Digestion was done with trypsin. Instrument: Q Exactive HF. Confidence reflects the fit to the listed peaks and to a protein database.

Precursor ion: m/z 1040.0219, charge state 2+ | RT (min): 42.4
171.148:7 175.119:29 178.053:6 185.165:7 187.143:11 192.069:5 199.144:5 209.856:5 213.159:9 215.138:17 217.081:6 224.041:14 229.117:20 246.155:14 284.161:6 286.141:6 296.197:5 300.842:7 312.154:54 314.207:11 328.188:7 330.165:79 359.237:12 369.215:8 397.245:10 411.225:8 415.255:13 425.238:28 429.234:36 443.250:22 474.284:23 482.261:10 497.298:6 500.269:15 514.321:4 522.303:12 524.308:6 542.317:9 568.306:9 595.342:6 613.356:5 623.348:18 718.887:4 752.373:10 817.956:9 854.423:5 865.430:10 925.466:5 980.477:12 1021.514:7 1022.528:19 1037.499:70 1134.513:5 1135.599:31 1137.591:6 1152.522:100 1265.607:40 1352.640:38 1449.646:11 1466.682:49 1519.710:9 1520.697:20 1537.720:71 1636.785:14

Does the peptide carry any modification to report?
Yes. To report: deamidation on N10.

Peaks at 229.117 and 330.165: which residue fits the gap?
It works out to 101.048, which fits threonine (T) (residue mass 101.048).

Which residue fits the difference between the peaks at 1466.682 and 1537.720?
The gap comes to 71.038. The residue that fits is alanine (A), residue mass 71.037.

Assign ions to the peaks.
mz,ion
175.12,y1
185.17,int. LV-CO
187.14,int. TL-CO
213.16,int. LV
215.14,int. TL
217.08,int. DT
229.12,b2
246.16,y2
286.14,int. LN[Deamidated]G
296.20,int. TLV-H2O
312.15,b3-H2O
314.21,int. TLV
330.17,b3
359.24,y3
415.26,a4
425.24,b4-H2O
429.23,int. DTLV
443.25,b4
514.32,a5
522.30,y4
524.31,b5-H2O
542.32,b5
595.34,b6-H2O
613.36,b6
623.35,y5
980.48,y8
1037.50,y9
1134.51,y10-H2O
1152.52,y10
1265.61,y11
1352.64,y12
1449.65,y13-NH3
1466.68,y13
1519.71,y14-H2O
1520.70,y14-NH3
1537.72,y14
1636.79,y15

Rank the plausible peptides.
IDTLVANSLN[Deamidated]GNNETYLAR
Confidence in the match: 0.99